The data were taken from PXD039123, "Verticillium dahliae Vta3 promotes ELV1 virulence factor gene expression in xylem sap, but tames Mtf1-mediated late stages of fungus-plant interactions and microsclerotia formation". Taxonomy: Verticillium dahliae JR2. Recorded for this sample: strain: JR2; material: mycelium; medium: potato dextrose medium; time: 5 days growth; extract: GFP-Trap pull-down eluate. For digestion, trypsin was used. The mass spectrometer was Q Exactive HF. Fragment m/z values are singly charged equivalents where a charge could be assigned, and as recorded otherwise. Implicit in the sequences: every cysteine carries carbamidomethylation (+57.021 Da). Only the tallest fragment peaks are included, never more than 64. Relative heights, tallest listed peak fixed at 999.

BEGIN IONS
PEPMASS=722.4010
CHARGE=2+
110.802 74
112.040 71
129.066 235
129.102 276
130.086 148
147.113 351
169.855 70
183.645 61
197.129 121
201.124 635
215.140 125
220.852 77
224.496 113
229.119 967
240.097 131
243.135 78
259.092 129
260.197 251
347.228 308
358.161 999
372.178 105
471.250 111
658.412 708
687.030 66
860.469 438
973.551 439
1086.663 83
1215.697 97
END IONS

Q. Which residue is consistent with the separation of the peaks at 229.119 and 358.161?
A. The interval measures 129.042 and matches glutamate (E), residue mass 129.043.

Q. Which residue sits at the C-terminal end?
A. Lysine (K)

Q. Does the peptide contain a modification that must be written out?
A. Nope.

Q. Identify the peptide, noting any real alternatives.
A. VEEIISDPTLSLK
Confidence: 99%

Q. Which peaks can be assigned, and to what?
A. 129.102 y1-18 | 130.086 y1-17 | 147.113 y1 | 197.129 TL-18 internal | 201.124 a2 | 215.140 TL internal | 229.119 b2 | 243.135 EI internal | 259.092 EE internal | 260.197 y2 | 347.228 y3 | 358.161 b3 | 372.178 EEI internal | 471.250 b4 | 658.412 y6 | 860.469 y8 | 973.551 y9 | 1215.697 y11